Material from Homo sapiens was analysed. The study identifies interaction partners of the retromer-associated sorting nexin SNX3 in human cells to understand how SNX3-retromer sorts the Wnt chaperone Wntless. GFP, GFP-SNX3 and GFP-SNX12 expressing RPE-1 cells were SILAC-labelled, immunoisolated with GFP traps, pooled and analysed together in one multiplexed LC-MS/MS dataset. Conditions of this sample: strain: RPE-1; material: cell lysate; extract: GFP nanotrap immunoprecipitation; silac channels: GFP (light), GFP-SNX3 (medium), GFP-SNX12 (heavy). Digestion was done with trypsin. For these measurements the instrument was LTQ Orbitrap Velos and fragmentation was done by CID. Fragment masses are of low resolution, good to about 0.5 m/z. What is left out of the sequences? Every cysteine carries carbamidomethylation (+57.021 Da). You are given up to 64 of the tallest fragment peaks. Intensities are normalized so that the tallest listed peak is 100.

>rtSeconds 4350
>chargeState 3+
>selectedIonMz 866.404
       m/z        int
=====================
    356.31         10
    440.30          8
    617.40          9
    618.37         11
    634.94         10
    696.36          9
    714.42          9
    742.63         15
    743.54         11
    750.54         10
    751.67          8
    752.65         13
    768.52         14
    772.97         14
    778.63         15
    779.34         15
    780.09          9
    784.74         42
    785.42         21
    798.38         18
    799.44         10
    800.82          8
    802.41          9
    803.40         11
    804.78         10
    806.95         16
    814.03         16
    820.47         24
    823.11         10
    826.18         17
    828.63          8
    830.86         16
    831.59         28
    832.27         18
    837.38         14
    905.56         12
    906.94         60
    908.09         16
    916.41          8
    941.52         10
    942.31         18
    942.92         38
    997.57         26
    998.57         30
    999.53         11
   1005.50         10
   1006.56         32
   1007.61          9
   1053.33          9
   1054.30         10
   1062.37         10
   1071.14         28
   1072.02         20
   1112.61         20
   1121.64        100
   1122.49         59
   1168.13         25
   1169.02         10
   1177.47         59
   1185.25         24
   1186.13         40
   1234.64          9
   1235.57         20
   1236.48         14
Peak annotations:
356.31: b3+
440.30: b4-NH3+
634.94: y10++
696.36: b6-H2O+
714.42: b6+
772.97: b14++
785.42: b7+
806.95: y13++
828.63: y21+++
906.94: y15++
916.41: y7+
942.92: y16++
1006.56: y17++
1053.33: y8+
1071.14: y18++
1121.64: y19++
Ranking:
* NLQTEQASLQSENTHFENENQK(+8), probability 99%
Modifications: a heavy SILAC label on K22 | Chemical formula: C100[13C]6H165N31[15N]2O43 | Share of listed intensity explained: 31% | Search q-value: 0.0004 | From protein: Melanoma inhibitory activity protein 2 (MIA2, Q96PC5) | Location: 964-985 | Precursor neutral mass: 2596.190 Da | Stretches of unproven order: L2-Q3, S8-L9, Q10-E12, N13-T14, F16-K22